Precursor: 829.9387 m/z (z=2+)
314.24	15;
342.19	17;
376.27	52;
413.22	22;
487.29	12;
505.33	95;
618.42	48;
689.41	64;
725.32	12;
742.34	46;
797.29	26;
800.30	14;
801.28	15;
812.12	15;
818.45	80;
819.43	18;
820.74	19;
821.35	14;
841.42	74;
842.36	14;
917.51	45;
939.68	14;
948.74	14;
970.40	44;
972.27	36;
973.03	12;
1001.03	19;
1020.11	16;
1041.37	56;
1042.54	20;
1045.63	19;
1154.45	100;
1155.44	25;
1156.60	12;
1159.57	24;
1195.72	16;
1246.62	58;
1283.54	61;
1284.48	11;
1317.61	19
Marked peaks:
376.27 → y1
505.33 → y2
618.42 → y3
689.41 → y4
818.45 → y5
917.51 → y6
1045.63 → y7
1159.57 → y8
1246.62 → y9
1317.61 → y10
342.19 → b2
413.22 → b3
742.34 → b6
841.42 → b7
970.40 → b8
1041.37 → b9
1154.45 → b10
1283.54 → b11
487.29 → y2-18
725.32 → b6-17
314.24 → a2
820.74 → prec-18(2+)
819.43 → y5+i
842.36 → b7+i
1042.54 → b9+i
1155.44 → b10+i
1284.48 → b11+i
Likeliest peptide: C(nem)IASNQVEALEK(tmt) 99%
Elemental formula: C68[13C]4H120N17[15N]O24S
Theoretical neutral mass: 1657.8548 Da
Share of listed intensity explained: 83%
Protein: Leucine-rich PPR motif-containing protein, mitochondrial (Lrpprc, Q6PB66)
Position in protein: 929-940
Organism: Mus musculus

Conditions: The sample under study is from Mus musculus. Proteolytic enzyme: trypsin. Measured on LTQ Orbitrap Velos (CID). Fragment tolerance: 0.5 m/z.